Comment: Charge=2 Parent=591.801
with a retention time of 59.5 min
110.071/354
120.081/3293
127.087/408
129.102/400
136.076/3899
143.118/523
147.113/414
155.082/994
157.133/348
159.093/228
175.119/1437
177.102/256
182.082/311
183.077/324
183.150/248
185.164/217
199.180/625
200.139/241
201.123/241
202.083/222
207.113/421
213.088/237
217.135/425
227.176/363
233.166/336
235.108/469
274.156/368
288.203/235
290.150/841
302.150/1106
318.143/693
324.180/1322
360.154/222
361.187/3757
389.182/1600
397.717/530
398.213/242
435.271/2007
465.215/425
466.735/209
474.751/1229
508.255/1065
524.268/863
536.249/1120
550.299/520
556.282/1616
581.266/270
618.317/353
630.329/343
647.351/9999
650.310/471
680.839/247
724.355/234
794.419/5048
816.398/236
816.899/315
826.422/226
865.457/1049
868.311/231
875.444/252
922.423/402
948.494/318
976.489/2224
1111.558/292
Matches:
1. AYT[Dehydrated]AFPDFLR: strong
Modifications: dehydration on T3; Monoisotopic mass: 1181.5869 Da; Backbone bonds with an ion: 9 of 9; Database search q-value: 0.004; Order not shown by the fragments: none
Peak labels:
120.08	imm. F
127.09	int T[Dehydrated]A-CO
136.08	imm. Y
155.08	int T[Dehydrated]A
175.12	y_1
207.11	a_2
213.09	int PD
235.11	b_2
288.20	y_2
290.15	a_3
302.15	int T[Dehydrated]AF
318.14	b_3
324.18	y_5 2+
360.15	int FPD
361.19	a_4
389.18	b_4
397.72	y_6 2+
435.27	y_3
465.22	int YT[Dehydrated]AF
474.75	y_8 2+
508.26	a_5
536.25	b_5
550.30	y_4
556.28	y_9 2+
630.33	y_5-NH3
647.35	y_5
794.42	y_6
865.46	y_7
948.49	y_8
1111.56	y_9

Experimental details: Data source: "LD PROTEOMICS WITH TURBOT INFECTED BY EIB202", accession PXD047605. Sample source (organism): Scophthalmus maximus. For digestion, trypsin was used. MS/MS on Q Exactive HF, fragmentation by HCD.